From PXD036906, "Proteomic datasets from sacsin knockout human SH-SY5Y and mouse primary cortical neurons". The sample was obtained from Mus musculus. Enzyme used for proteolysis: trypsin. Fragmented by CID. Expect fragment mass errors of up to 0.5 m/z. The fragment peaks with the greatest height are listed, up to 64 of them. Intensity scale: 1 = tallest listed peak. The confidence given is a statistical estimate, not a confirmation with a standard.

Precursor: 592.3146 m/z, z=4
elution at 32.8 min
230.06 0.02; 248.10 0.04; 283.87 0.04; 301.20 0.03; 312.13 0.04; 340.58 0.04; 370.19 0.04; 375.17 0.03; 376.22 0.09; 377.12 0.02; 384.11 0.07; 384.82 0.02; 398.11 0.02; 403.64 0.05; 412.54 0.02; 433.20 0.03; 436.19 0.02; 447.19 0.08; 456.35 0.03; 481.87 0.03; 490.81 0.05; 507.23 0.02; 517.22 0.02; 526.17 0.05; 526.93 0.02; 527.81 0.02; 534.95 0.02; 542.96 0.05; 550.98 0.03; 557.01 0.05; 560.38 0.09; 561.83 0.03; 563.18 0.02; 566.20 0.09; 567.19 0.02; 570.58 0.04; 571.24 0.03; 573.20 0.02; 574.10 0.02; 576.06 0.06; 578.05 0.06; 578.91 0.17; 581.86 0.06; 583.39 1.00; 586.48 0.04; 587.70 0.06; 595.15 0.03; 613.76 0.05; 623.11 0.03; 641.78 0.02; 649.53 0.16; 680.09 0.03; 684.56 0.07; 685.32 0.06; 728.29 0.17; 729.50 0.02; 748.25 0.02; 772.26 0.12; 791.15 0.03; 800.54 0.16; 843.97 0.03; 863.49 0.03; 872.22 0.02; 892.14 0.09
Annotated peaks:
b1 301.20
b4 566.20
b4 M+1 567.19
y14++ 649.53
y16++ 728.29
y17++ 772.26
y18++ 800.54
y19++ 843.97
y21-H2O++ 892.14
Proposed peptides:
#1 (+229.16)-APPAGGSGSSAAAAAAAGGTEVRPR - 99%
Theoretical neutral mass: 2365.2301 Da
Mass error: -0.4 ppm
Share of listed intensity explained: 21%
Bonds covered: 7 of 24
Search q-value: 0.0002
Protein: Adenylate cyclase type 5 (Adcy5, P84309)
Residues: 131-155
Species: Mus musculus
Neutral mass: 2365.229 Da
Residues the ladder does not order: P2-A4, S10-A11, A12-R25